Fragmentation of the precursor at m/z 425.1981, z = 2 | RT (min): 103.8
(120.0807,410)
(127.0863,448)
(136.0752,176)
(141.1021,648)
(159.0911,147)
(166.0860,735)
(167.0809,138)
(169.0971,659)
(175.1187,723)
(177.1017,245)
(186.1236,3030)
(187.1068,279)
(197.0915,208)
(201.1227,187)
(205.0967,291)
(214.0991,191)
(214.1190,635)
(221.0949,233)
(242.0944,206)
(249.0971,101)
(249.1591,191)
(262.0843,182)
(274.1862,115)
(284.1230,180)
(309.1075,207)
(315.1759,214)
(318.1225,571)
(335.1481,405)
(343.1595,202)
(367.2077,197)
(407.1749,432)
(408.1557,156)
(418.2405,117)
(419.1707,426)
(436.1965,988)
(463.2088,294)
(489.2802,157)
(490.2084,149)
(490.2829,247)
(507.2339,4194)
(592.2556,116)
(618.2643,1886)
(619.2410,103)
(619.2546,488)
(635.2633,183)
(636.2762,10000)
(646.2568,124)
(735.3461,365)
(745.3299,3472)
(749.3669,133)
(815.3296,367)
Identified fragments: 175.1187 -> y1 | 335.1481 -> y2 | 436.1965 -> y3 | 507.2339 -> y4 | 636.2762 -> y5 | 735.3461 -> y6 | 214.1190 -> b2 | 343.1595 -> b3 | 318.1225 -> y2-NH3 | 419.1707 -> y3-NH3 | 490.2084 -> y4-NH3 | 618.2643 -> y5-H2O | 619.2546 -> y5-NH3 | 197.0915 -> b2-NH3 | 186.1236 -> a2 | 262.0843 -> int TC(+57.02)
ID: NVEATC(+57.02)R (0.99)
Calculated monoisotopic mass: 848.3811 Da; Precursor error: +0.7 ppm; Explained intensity: 67%; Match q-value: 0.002; Observed mass: 848.382 Da

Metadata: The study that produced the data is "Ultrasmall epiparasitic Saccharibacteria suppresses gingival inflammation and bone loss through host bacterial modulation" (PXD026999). The origin of the sample is Schaalia odontolytica. Peptides were generated by digestion with trypsin. Analysis was carried out on Orbitrap Fusion.